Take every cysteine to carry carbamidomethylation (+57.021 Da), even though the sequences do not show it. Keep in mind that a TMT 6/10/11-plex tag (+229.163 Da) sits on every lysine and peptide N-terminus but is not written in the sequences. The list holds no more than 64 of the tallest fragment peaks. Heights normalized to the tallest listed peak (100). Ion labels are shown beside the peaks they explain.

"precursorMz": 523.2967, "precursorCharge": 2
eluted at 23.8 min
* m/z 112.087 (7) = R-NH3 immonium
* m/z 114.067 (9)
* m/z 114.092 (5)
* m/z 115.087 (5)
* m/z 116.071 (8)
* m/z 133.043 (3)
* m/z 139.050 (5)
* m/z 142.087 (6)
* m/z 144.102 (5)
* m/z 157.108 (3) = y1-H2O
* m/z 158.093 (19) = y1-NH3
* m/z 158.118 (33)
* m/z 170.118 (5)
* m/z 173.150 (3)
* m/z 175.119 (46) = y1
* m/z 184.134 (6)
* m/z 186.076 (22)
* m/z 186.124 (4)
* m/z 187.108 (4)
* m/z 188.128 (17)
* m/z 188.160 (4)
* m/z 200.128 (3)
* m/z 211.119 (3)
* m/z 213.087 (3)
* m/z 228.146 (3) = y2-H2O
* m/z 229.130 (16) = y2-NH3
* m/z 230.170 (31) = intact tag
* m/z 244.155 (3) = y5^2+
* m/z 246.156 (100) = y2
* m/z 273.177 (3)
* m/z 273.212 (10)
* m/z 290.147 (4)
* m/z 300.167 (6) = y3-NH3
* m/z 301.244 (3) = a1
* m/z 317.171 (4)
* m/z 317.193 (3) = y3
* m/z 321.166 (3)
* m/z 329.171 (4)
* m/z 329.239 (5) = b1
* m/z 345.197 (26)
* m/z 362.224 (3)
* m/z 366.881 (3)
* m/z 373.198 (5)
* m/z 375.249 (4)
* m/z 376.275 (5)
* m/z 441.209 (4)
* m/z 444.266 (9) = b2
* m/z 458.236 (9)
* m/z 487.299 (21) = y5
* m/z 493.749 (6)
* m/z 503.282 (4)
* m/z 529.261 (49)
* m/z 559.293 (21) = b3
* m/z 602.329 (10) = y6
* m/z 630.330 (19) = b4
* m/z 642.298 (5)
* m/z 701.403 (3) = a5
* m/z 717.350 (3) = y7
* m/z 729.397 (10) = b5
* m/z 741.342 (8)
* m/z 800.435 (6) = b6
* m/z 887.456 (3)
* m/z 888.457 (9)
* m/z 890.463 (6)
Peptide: VDDAVAAR
Estimated probability: 99%
Modifications: only the fixed ones
Chemical formula: C41[13C]4H77N12[15N]O15
Theoretical neutral mass: 1044.5767 Da
Intensity explained: 51%
Backbone bonds with an ion: 7 of 7
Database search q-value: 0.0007
Residues the ladder does not order: none

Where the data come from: The sample derives from Mus musculus. The digesting enzyme was trypsin. MS2 spectra: HCD, acquired on Q Exactive.